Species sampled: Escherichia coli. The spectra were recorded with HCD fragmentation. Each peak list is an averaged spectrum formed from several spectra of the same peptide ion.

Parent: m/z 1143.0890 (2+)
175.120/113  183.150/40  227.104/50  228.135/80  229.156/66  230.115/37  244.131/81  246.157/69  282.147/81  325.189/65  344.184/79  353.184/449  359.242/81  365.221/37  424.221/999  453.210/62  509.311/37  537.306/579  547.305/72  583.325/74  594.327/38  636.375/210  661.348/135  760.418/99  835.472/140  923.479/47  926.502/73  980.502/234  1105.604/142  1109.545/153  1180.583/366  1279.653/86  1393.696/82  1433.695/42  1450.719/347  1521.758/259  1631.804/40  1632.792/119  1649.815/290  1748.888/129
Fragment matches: y1 175.120, VQ internal 228.135, y2 246.157, b3 282.147, a4 325.189, b4 353.184, y3 359.242, b5 424.221, a6 509.311, b6 537.306, y5 547.305, b7 636.375, y6 661.348, y7 760.418, b9 835.472, y8 923.479, y9 980.502, b12 1105.604, y10 1109.545, y11 1180.583, y12 1279.653, y13 1393.696, y14-NH3 1433.695, y14 1450.719, y15 1521.758, y16-H2O 1631.804, y16-NH3 1632.792, y16 1649.815, y17 1748.888
Interpretation: Q(-17.03)VAAALVQAGNVAEGYVNGMLAR
Est. probability: 99%
Molecular formula: C99H161N29O31S
Bonds covered: 19 of 22
Species: Escherichia coli